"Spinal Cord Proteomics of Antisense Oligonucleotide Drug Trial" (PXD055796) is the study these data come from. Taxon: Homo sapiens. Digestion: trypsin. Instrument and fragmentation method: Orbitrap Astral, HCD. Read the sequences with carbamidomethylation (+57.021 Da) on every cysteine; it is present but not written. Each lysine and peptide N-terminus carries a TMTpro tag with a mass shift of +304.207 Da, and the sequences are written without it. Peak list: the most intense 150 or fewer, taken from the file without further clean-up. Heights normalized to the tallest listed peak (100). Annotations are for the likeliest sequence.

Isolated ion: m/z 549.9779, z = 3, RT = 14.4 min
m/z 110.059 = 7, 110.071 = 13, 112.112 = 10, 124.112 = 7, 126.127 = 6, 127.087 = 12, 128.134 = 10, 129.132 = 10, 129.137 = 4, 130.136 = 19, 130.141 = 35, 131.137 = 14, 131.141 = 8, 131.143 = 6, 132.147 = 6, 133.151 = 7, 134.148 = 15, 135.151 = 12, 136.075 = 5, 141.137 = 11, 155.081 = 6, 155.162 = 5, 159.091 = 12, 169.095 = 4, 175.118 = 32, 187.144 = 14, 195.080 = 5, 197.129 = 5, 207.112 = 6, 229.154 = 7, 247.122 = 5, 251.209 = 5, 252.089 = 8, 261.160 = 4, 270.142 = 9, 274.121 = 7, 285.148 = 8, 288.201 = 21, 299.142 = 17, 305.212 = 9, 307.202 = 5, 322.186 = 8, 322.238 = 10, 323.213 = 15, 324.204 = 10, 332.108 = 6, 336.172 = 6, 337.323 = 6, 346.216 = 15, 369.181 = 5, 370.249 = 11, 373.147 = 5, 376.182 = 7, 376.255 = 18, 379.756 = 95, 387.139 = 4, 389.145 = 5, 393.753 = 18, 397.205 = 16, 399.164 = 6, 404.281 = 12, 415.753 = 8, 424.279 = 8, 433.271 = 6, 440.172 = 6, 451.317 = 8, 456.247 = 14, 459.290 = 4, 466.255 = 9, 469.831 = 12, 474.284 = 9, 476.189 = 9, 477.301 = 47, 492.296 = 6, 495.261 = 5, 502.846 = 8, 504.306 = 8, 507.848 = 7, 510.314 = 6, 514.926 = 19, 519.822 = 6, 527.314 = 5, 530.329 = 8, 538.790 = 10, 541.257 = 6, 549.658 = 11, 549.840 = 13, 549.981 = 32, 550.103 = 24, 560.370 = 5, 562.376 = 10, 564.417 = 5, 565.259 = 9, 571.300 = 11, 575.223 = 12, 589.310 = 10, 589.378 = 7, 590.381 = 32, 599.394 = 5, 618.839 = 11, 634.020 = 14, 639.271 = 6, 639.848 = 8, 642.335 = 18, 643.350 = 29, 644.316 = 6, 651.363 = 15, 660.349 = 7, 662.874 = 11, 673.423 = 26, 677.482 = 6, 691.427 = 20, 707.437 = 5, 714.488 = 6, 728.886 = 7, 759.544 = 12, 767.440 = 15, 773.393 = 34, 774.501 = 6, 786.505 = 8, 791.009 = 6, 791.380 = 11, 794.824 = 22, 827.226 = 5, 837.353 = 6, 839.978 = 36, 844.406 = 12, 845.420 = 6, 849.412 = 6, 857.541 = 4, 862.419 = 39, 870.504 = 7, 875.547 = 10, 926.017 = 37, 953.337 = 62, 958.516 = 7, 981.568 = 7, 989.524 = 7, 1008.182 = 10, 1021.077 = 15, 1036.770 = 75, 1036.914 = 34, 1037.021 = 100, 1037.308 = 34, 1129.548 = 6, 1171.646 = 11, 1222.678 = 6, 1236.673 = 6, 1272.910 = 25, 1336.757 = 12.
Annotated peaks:
ion	m/z
tag reporter	126.127
tag reporter	128.134
tag reporter	129.132
tag reporter	129.137
tag reporter	130.136
tag reporter	130.141
tag reporter	131.137
tag reporter	131.141
tag reporter	131.143
tag reporter	132.147
tag reporter	133.151
tag reporter	134.148
tag reporter	135.151
W immonium	159.091
y1	175.118
AMA internal	274.121
y2	288.201
b1	376.255
b2-H2O	459.290
y3	474.284
b2	477.301
prec(3+)	549.981
y4-H2O	571.300
y4	589.310
b3	590.381
y5-H2O	642.335
y5	660.349
b4	673.423
y6-H2O	773.393
b5	786.505
y6	791.380
y7-H2O	844.406
b6	857.541
y7	862.419
y10	1171.646
Call: ATLT[-18.0106]LAMADWLR 35%; ATLTLAMAD[-18.0106]WLR 5%
Same sequence; the site is what is uncertain.
Measured neutral mass: 1646.912 Da